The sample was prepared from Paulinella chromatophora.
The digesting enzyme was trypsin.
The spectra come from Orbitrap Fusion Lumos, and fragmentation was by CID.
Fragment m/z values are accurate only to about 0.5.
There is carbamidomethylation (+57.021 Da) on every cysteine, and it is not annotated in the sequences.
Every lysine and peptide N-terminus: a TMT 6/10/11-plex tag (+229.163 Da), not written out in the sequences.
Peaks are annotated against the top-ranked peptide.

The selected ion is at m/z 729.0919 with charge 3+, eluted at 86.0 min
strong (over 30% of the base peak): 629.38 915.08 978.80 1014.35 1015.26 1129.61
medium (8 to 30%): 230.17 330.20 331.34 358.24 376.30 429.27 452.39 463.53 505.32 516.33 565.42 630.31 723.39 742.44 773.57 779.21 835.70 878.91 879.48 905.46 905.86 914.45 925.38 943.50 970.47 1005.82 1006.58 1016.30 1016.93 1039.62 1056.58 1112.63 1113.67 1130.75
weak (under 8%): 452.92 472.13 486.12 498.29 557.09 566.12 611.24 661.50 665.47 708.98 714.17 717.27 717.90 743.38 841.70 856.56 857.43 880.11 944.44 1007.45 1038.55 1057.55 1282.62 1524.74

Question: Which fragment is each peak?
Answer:
  376.30 y1
  505.32 y2
  661.50 y3
  331.34 y3^2+
  452.39 y5^2+
  1129.61 y7
  565.42 y7^2+
  665.47 y9^2+
  779.21 y11^2+
  835.70 y12^2+
  879.48 y13^2+
  914.45 y14^2+
  358.24 b1
  429.27 b2
  516.33 b3
  629.38 b4
  742.44 b5
  856.56 b6
  943.50 b7
  472.13 b7^2+
  1056.58 b8
  1282.62 b10
  1524.74 b12
  905.46 b14^2+
  1112.63 y7-NH3
  498.29 b3-H2O
  463.53 b7-H2O^2+
  1038.55 b8-H2O
  1039.62 b8-NH3
  330.20 a1
  723.39 p-H2O^3+
  630.31 b4 iso1
  743.38 b5 iso1
  944.44 b7 iso1
  1057.55 b8 iso1
  1130.75 y7 iso1

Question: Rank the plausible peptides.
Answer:
#1 QASIINSLPELEREK 99%

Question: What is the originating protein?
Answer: peptidylprolyl isomerase (PCC_0420, B1X4J1), residues 128 to 142.

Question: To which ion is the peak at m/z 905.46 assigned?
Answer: The peak at m/z 905.46 belongs to b14^2+, i.e. the first 14 residues (QASIINSLPELERE), charge 2+.

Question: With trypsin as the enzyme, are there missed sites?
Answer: 1 in total, after R13.